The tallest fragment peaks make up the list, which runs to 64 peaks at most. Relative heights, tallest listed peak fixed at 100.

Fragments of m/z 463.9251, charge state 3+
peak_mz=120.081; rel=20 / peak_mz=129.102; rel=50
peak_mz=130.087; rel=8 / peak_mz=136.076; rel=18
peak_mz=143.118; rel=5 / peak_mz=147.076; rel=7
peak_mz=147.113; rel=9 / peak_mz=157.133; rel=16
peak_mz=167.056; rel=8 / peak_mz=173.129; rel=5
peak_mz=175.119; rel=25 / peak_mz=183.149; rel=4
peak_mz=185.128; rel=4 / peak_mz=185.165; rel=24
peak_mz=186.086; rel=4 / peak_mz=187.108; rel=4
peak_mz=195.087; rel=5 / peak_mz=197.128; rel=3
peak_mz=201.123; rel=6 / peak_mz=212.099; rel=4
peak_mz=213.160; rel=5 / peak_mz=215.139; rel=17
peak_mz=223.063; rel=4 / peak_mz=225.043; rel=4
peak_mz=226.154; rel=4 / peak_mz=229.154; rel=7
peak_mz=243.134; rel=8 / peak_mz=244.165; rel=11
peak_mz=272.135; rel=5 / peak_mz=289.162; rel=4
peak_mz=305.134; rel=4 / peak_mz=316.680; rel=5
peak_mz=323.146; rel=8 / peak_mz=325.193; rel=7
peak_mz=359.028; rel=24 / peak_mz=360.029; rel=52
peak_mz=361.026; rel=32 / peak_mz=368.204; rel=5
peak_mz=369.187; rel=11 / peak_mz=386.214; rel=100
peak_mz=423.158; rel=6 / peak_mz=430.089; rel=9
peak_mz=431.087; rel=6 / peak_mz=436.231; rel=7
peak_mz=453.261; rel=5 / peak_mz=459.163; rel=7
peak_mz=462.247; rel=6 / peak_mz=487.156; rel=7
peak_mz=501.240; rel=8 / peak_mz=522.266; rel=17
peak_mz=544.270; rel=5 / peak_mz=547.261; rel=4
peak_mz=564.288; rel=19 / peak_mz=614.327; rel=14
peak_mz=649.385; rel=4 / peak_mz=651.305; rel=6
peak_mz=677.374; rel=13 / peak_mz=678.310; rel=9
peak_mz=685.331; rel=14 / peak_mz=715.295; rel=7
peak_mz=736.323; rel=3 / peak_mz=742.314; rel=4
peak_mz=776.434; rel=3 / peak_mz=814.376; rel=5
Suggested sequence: LQHGQLVIDPNR, 0.99
Formula: C60H100N20O18
Calculated mass: 1388.7524 Da
Matched intensity: 31%
Observed mass: 1388.753 Da
Cleavage: one end was not made by the enzyme
Fragment ions: y1 175.119, y2-NH3 272.135, y2 289.162, internal-QHG 323.146, y3-H2O 368.204, y3-NH3 369.187, y3 386.214, b4 436.231, y4 501.240, b5-NH3 547.261, b5 564.288, y5 614.327, b6 677.374, b7 776.434

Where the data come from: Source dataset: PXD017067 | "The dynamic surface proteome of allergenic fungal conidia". The sample: organism: Alternaria alternata; material: resting conidia. The sample was digested using trypsin. Instrument | Q Exactive.